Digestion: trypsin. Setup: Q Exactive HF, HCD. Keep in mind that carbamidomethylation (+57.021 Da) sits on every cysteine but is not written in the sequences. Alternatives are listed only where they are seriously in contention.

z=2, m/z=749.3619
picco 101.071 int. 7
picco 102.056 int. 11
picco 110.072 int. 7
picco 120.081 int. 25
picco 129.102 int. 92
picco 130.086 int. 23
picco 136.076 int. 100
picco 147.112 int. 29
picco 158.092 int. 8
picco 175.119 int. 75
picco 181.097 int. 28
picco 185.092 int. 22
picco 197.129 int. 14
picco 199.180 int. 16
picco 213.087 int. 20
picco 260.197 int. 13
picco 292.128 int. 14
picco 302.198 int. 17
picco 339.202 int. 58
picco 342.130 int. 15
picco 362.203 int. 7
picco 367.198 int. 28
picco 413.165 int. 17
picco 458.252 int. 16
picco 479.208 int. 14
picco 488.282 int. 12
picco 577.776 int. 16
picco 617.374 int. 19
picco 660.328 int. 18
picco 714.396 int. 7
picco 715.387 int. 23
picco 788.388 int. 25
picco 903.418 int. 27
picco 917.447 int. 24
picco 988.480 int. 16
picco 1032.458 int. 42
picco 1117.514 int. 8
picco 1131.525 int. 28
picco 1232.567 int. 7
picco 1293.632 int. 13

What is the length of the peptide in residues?
The peptide has 14 residues.

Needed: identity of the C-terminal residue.
R, arginine.

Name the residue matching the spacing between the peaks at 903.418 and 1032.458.
A gap of 129.040 fits glutamate (E), residue mass 129.043.

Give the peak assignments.
mz,ion
175.12,y1 +R
488.28,y4 +EIA
660.33,y6 +GD
788.39,y7 +Q
903.42,y8 +D
1032.46,y9 +E
1131.53,y10 +V
367.20,b4
158.09,y1-NH3
339.20,a4
101.07,Q immonium
102.06,E immonium

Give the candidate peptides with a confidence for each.
- [-17.0265]-QVGVVEDQGDEIAR (confident, 99%)
Probable second peptide in the scan: AVPDEASDGSIPWR/2 at m/z 750.36, with y3 458.25, y6 715.39, y8 917.45, y9 988.48